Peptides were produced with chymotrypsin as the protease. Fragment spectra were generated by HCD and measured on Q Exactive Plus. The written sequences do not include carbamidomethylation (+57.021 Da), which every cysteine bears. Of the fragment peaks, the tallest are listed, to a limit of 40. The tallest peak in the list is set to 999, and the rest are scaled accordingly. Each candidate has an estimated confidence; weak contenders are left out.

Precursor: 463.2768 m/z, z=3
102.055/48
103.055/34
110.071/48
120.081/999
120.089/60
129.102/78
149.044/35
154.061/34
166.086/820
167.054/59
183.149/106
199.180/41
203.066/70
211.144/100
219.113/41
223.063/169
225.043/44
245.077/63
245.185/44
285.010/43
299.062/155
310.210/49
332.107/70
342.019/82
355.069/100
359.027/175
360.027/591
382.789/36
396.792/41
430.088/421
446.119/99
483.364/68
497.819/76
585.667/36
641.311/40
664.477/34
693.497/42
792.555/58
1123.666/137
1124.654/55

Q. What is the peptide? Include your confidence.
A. KKLLPLVSDEVF - 0.99

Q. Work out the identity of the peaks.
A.
102.06 → immonium E
120.08 → immonium F
129.10 → b2²⁺
166.09 → y1
183.15 → int LP-CO
203.07 → int SD
211.14 → int LP
245.08 → int DE
310.21 → int PLV
332.11 → int SDE
396.79 → b7²⁺
483.36 → b4
497.82 → b9²⁺
641.31 → int PLVSDE
693.50 → b6
792.56 → b7
1123.67 → b10